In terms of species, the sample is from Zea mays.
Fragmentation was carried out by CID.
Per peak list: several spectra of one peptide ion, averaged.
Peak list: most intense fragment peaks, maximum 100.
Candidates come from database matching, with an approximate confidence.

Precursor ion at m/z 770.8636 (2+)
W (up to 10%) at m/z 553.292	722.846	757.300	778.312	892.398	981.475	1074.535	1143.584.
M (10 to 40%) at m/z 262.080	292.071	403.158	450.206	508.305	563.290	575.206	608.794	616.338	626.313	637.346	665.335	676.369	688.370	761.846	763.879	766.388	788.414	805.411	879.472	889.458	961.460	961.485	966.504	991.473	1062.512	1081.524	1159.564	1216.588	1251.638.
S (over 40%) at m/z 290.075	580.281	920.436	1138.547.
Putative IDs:
1. C[Carbamidomethyl]EIGDSLEEFLTK | 0.99
Explained intensity: 49%
Bonds covered: 8 of 12
Fragment annotation: 262.080 -> a2; 290.075 -> b2; 403.158 -> b3; 508.305 -> y4; 575.206 -> b5; 626.313 -> y11++; 637.346 -> y5; 757.300 -> b7-H2O; 761.846 -> prec-H2O++; 766.388 -> y6; 879.472 -> y7; 966.504 -> y8; 1081.524 -> y9; 1138.547 -> y10; 1251.638 -> y11